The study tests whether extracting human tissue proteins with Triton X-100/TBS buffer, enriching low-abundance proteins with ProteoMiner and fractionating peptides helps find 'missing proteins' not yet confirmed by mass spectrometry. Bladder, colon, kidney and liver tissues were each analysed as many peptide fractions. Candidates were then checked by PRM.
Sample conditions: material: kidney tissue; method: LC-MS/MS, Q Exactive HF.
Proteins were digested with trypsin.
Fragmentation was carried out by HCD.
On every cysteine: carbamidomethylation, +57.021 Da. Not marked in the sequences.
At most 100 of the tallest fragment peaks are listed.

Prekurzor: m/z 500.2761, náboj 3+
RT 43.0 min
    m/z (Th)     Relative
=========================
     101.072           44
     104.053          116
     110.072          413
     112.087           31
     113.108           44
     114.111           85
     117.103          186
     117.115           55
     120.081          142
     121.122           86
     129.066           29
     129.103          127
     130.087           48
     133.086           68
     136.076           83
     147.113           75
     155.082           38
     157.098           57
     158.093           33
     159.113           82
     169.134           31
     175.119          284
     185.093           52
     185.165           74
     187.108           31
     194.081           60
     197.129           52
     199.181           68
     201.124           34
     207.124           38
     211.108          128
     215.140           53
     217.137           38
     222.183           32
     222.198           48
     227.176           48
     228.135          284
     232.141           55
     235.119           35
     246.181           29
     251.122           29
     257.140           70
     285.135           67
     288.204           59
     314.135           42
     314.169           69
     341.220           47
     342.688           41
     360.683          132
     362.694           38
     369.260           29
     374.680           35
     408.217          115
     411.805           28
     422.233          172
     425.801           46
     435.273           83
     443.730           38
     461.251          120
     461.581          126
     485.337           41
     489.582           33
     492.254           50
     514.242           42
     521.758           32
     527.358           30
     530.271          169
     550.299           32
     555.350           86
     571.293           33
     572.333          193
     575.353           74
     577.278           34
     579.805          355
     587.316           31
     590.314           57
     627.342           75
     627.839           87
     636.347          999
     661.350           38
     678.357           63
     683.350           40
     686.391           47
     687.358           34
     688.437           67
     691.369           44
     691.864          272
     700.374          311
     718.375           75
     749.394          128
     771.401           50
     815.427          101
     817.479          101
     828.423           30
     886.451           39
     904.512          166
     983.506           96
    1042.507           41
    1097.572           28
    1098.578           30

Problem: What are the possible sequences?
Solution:
#1 VQLVTDRDHFIR (secure)

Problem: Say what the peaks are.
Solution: 175.119 -> y1+ | 288.204 -> y2+ | 435.273 -> y3+ | 572.333 -> y4+ | 687.358 -> y5+ | 422.233 -> y6++ | 530.271 -> y8++ | 579.805 -> y9++ | 636.347 -> y10++ | 700.374 -> y11++ | 228.135 -> b2+ | 341.220 -> b3+ | 158.093 -> y1-NH3+ | 1042.507 -> y8-NH3+ | 521.758 -> y8-NH3++ | 571.293 -> y9-NH3++ | 627.342 -> y10-H2O++ | 627.839 -> y10-NH3++ | 691.369 -> y11-H2O++ | 691.864 -> y11-NH3++ | 211.108 -> b2-NH3+ | 201.124 -> VT internal | 257.140 -> HF-CO internal | 285.135 -> HF internal | 101.072 -> imm(Q) | 110.072 -> imm(H) | 112.087 -> imm(R-NH3) | 120.081 -> imm(F)

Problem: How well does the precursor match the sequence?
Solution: Error +0.8 ppm vs. calculated m/z 500.2757.

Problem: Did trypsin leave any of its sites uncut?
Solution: 1 skipped, after R7.

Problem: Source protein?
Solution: Transmembrane prolyl 4-hydroxylase (P4HTM, Q9NXG6), residues 125 to 136.